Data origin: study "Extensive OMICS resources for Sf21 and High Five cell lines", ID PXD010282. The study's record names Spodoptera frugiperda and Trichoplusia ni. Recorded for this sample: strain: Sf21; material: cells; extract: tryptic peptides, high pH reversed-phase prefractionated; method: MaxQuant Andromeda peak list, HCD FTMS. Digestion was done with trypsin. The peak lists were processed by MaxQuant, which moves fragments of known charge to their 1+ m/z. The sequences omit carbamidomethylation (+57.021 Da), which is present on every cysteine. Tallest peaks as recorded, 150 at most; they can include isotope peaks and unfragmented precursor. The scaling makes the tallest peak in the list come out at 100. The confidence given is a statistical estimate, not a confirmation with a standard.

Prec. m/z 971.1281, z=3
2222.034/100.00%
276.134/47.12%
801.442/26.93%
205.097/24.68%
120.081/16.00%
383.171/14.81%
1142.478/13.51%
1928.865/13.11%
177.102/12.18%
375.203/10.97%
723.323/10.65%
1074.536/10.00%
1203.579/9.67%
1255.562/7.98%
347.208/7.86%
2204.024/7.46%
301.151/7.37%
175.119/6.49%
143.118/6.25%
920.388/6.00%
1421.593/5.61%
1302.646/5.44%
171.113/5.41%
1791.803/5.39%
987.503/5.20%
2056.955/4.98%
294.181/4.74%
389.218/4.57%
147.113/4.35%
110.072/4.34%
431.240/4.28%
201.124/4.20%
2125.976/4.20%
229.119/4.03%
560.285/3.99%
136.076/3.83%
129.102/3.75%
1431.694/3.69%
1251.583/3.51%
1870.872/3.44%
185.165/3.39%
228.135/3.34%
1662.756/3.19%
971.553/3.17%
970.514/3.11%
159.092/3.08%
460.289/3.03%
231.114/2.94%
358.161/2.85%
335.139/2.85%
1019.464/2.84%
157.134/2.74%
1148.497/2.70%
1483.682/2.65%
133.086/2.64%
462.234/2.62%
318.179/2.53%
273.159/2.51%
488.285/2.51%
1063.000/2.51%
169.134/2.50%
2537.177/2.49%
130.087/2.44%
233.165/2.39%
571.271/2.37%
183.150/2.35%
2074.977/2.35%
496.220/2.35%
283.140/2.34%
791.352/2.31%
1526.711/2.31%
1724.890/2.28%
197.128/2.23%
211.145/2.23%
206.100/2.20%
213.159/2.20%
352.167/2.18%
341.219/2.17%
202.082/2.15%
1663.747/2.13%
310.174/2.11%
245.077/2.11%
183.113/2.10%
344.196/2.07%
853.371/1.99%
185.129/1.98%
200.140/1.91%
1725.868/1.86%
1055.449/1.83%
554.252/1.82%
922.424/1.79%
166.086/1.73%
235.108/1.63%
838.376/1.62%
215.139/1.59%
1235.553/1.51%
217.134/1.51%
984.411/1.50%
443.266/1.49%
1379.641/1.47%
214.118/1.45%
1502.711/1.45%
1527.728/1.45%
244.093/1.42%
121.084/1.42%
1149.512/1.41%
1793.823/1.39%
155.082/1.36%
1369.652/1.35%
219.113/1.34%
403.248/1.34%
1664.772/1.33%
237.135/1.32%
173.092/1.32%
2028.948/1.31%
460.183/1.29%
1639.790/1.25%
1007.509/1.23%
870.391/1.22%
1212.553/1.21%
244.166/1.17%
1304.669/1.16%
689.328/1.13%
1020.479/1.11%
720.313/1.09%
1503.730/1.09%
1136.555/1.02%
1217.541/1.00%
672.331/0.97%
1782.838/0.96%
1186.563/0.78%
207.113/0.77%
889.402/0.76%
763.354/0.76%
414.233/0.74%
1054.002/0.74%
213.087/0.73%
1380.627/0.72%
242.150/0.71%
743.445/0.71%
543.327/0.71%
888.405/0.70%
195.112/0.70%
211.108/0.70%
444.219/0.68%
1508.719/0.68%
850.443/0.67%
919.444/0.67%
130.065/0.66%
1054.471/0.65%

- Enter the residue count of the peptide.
  Peptide length = 26 residues.

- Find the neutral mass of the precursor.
  Taking the proton mass 1.00728 off the m/z and then multiplying by 3 gives 2910.362 Da.

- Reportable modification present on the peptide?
  No, nothing to report.

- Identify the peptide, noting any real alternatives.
  GFAVLSDPPVHECAEVESGEPRPVWF [almost certain]

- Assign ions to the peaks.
  110.07 immonium H, 120.08 immonium F, 121.08 immonium F isotope, 143.12 int AV-CO, 159.09 immonium W, 166.09 y1+, 169.13 int PV-CO, 171.11 int AV, 177.10 a2+, 183.11 int LS-H2O, 185.17 int VL-CO, 195.11 int PP, 197.13 int PV, 201.12 int LS, 205.10 b2+, 206.10 b2+ isotope, 211.11 int EV-H2O, 213.09 int DP, 213.16 int VL, 219.11 int FA, 229.12 int EV, 237.14 int VH, 276.13 b3+, 294.18 int PPV, 318.18 int FAV, 347.21 a4+, 352.17 y2+, 358.16 int EVE, 375.20 b4+, 431.24 int PPVH, 460.18 int CAEV, 460.29 a5+, 488.29 b5+, 560.29 int PPVHE, 672.33 b7-H2O+, 720.31 int PPVHEC, 801.44 y6+, 987.50 y8+, 1063.00 y18++, 1074.54 y9+, 1186.56 y10-NH3+, 1203.58 y10+, 1212.55 y21++, 1302.65 y11+, 1431.69 y12+, 1662.76 y14+, 1663.75 y14+ isotope, 1791.80 y15+, 1928.87 y16+, 2204.02 y19-H2O+, 2222.03 y19+, 2537.18 y22+

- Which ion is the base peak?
  The peak at m/z 2222.034 belongs to y19+, i.e. the last 19 residues (PPVHECAEVESGEPRPVWF), charge 1+.